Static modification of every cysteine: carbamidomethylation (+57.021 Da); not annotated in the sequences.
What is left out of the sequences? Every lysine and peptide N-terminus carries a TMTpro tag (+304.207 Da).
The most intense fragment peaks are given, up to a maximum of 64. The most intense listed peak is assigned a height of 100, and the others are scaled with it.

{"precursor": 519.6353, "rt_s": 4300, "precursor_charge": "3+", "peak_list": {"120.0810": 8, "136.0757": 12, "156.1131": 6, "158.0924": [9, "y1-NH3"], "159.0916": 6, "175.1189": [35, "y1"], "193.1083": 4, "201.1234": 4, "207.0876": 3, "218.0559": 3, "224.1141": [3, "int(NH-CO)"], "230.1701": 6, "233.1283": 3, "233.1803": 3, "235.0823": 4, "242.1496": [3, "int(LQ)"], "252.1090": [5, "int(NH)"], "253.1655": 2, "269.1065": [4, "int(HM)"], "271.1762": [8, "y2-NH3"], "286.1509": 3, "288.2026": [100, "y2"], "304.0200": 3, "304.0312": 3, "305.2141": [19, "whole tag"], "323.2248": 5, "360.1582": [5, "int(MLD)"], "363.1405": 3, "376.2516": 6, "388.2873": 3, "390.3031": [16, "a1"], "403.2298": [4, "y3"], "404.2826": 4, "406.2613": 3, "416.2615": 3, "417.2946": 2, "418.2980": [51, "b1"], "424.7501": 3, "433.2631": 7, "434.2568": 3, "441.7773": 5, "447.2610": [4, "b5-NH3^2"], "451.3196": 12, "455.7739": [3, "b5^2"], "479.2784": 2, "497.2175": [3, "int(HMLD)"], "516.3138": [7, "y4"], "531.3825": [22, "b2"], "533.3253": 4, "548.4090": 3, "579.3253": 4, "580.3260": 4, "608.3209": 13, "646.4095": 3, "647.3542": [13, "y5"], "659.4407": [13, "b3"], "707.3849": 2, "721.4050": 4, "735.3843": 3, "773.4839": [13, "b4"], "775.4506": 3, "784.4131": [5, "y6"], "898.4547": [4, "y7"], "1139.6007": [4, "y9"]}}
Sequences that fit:
1) ILQNHMLDLR - secure, 99%
Mods: only the fixed ones; Calculated mass: 1555.8829 Da; Mass error: +0.7 ppm; Share of listed intensity explained: 66%; Bonds covered: 9 of 9; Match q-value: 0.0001; Protein match: Glucokinase regulatory protein (Gckr, Q07071); Residues: 500-509; Observed mass: 1555.884 Da; Stretches of unproven order: none

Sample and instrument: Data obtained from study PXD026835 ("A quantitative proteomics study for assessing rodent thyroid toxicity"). The sample is from Rattus norvegicus. The sample: strain: Wistar (RjHan:WI), male; material: liver; fraction: 2. The peptides come from proteins digested with trypsin. Peptides were fragmented with HCD and the spectra were recorded on Q Exactive HF.